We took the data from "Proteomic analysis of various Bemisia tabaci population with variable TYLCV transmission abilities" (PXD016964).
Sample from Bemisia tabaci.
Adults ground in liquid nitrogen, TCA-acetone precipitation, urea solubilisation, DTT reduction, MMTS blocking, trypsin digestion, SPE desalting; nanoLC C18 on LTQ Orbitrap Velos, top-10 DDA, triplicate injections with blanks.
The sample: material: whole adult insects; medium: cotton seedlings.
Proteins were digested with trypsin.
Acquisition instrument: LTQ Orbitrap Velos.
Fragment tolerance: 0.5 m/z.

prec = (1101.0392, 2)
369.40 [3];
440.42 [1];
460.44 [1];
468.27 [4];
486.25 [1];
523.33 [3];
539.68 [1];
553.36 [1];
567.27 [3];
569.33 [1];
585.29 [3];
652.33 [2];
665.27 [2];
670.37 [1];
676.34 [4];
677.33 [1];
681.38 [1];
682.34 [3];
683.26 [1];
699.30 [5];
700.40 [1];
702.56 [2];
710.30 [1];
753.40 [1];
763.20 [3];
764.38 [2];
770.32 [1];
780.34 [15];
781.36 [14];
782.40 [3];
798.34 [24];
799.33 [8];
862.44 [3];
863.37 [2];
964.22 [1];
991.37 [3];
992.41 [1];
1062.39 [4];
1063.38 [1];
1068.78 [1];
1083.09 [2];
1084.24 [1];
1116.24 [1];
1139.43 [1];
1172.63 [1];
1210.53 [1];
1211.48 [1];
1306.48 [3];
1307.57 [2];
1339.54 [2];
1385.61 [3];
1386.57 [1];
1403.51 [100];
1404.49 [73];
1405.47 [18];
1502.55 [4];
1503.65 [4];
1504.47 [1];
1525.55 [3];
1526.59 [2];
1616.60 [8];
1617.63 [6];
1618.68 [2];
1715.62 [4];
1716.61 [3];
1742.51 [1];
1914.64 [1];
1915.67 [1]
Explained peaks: 468.27 -> b4-H2O | 567.27 -> b5-H2O | 585.29 -> b5 | 676.34 -> y6 | 677.33 -> y6 M+1 | 682.34 -> b6-NH3 | 683.26 -> b6-NH3 M+1 | 699.30 -> b6 | 700.40 -> b6 M+1 | 780.34 -> b7-H2O | 798.34 -> b7 | 799.33 -> b7 M+1 | 862.44 -> y8 | 863.37 -> y8 M+1 | 991.37 -> y9 | 1062.39 -> y10 | 1063.38 -> y10 M+1 | 1306.48 -> y12 | 1307.57 -> y12 M+1 | 1385.61 -> y13-H2O | 1403.51 -> y13 | 1404.49 -> y13 M+1 | 1502.55 -> y14 | 1503.65 -> y14 M+1 | 1525.55 -> b14 | 1526.59 -> b14 M+1 | 1616.60 -> y15 | 1617.63 -> y15 M+1 | 1715.62 -> y16 | 1716.61 -> y16 M+1
Match: EEQVVNVPPFAESVSEGDIR, confident
Modifications: none
Calculated monoisotopic mass: 2200.0648 Da
Share of listed intensity explained: 78%
From protein: Lipoyl-binding domain-containing protein (BEMITA_LOCUS12529, A0A9P0AL92)
Measured neutral mass: 2200.064 Da
Termini: one end was not made by the enzyme
Order not shown by the fragments: E1-V4, P9-F10, S13-V14, S15-R20